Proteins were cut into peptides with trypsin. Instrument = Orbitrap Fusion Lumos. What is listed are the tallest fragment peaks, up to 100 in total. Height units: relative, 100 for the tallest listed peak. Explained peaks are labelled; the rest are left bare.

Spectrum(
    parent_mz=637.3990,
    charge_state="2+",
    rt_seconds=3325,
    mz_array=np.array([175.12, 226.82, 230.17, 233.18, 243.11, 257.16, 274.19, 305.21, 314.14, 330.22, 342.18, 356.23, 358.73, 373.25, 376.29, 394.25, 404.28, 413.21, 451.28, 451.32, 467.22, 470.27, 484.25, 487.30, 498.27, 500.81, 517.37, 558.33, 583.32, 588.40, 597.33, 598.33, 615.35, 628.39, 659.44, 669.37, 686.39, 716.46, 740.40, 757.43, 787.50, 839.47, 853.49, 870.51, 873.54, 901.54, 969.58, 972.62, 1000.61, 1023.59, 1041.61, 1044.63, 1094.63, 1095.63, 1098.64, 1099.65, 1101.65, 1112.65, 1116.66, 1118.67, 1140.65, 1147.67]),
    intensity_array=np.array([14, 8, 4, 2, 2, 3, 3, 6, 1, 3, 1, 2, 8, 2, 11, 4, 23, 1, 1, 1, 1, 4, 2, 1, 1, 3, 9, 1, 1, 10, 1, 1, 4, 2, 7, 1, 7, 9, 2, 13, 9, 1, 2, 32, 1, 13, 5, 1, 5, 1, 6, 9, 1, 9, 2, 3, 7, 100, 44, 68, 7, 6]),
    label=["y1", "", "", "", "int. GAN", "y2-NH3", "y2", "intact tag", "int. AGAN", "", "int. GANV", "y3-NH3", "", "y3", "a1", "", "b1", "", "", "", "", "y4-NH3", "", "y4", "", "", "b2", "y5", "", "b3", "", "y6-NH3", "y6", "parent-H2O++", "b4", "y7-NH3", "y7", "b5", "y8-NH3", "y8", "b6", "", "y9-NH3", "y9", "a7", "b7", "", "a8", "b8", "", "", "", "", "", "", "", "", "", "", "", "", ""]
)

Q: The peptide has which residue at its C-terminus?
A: R = arginine.

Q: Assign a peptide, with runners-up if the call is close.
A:
1. [TMTpro]-VIAAGANVVR: 99%